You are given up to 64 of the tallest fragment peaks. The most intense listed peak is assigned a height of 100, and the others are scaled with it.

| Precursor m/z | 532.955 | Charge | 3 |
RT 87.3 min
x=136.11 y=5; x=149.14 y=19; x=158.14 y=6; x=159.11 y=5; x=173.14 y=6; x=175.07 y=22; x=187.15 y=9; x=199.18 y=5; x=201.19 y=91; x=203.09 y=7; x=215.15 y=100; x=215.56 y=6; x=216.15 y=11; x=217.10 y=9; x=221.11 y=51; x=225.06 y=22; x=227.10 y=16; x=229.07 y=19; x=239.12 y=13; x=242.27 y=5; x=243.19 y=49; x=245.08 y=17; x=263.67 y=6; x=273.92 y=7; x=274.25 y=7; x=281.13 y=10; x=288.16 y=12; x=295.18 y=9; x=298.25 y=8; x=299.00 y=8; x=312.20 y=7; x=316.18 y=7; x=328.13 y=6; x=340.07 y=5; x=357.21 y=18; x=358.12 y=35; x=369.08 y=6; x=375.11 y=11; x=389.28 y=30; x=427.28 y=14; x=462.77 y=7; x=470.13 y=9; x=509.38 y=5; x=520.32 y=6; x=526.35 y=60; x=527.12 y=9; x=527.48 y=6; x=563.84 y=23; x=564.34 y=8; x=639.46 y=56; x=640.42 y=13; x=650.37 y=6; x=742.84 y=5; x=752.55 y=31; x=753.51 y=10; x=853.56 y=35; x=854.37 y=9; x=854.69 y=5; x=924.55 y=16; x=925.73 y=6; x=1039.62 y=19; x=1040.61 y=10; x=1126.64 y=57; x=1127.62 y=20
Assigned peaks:
y1-NH3	158.14
y1	175.07
a2	215.15
b2-H2O	225.06
b2	243.19
y4 2+	263.67
y2	288.16
b3	358.12
y3	389.28
y7 2+	427.28
y8 2+	462.77
y4-NH3	509.38
y9 2+	520.32
y4	526.35
y10 2+	563.84
y5	639.46
y5 M+1	640.42
y6	752.55
y6 M+1	753.51
y7	853.56
y7 M+1	854.37
y8	924.55
y8 M+1	925.73
y9	1039.62
y9 M+1	1040.61
y10	1126.64
y10 M+1	1127.62
Shortlist:
* LEDISDATILHTLR (99%)
PTMs: none
Molecular formula: C69H117N19O24
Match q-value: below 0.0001
Source protein: Myosin motor domain-containing protein (AB1Y20_010655, A0AB34IPD0)
Location: 76-89
Taxon: Prymnesium parvum
Order not shown by the fragments: L1-E2

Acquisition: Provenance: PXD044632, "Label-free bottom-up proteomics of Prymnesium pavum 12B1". The sample analysed here came from Prymnesium parvum. The protease used was trypsin. How were the spectra acquired? On Orbitrap Fusion, using HCD. Fragment m/z values are accurate only to about 0.5.